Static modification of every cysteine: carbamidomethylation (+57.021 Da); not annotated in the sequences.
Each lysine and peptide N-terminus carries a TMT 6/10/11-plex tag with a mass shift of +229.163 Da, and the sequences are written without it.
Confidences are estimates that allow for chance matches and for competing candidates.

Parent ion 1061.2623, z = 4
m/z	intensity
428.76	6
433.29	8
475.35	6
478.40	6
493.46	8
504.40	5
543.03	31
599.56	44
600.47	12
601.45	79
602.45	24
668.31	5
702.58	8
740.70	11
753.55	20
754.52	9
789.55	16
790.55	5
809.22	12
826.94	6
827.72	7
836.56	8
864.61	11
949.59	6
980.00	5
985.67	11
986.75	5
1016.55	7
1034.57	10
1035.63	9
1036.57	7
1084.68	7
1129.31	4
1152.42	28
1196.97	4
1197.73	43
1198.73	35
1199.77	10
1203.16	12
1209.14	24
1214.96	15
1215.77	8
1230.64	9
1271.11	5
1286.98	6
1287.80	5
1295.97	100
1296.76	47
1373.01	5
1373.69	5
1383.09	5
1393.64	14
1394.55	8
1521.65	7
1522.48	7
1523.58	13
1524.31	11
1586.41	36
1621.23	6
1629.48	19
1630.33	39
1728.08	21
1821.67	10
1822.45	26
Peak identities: 428.76 -> b5²⁺ | 433.29 -> y2 | 478.40 -> b6²⁺ | 493.46 -> y8²⁺ | 504.40 -> y3 | 543.03 -> b7²⁺ | 599.56 -> b8²⁺ | 601.45 -> y4 | 602.45 -> y4+i | 702.58 -> y5 | 740.70 -> b11²⁺ | 789.55 -> y6 | 790.55 -> y6+i | 826.94 -> y15²⁺ | 985.67 -> y8 | 1034.57 -> y19-H2O²⁺ | 1084.68 -> b7 | 1197.73 -> b8 | 1198.73 -> b8+i | 1295.97 -> b21²⁺ | 1521.65 -> b26²⁺ | 1523.58 -> y28²⁺ | 1629.48 -> b28²⁺ | 1821.67 -> b32²⁺ | 1822.45 -> y33-H2O²⁺
Proposed sequence: THLCDVEIPGQGPM[Oxidation]CESNSTMPGPSLESPVSTPAGK (0.70); alternatively THLCDVEIPGQGPMCESNSTM[Oxidation]PGPSLESPVSTPAGK (0.20)
Protein: Deaminated glutathione amidase (NIT1, Q86X76); Position in protein: 162-197

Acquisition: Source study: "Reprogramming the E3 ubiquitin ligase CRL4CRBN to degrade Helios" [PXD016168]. Species: Homo sapiens. Sample details: run type: fraction series; strain: Jurkat; material: cells; health: T-cell acute lymphoblastic leukemia cell line; time: 4 hours; tmt channels: vehicle (DMSO) x3, ALV1 1 µM, ALV2 1 µM; fraction: 16. Proteolytic enzyme: trypsin. Data were collected with CID fragmentation on Orbitrap Fusion Lumos. Fragment masses are of low resolution, good to about 0.5 m/z.